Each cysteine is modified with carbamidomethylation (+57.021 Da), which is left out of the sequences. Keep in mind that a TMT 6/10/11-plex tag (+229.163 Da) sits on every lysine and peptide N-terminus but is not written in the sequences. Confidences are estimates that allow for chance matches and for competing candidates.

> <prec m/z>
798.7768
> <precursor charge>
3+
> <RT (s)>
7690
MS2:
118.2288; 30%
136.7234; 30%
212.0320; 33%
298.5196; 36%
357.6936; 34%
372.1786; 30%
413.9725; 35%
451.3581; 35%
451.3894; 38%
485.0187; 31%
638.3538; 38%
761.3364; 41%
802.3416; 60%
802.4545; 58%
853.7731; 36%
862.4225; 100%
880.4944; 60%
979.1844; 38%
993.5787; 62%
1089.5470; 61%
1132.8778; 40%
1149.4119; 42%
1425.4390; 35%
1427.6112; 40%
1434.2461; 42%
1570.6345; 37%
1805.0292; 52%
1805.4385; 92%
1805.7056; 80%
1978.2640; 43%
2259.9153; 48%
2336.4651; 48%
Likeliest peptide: MISEGDIGGIAQITSSLFLGR 60% / other 40%
Measured neutral mass: 2393.309 Da
Identified fragments:
m/z 862.4225: b6
m/z 880.4944: y8
m/z 993.5787: y9
m/z 1089.5470: b9

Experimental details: Experimental condition: organism: Mus musculus; material: skin; treatment: vehicle (propylene glycol, ethanol, water); time: 1 week; fraction: 4. The protease used was trypsin. Tandem mass spectra were obtained on Q Exactive by means of HCD fragmentation.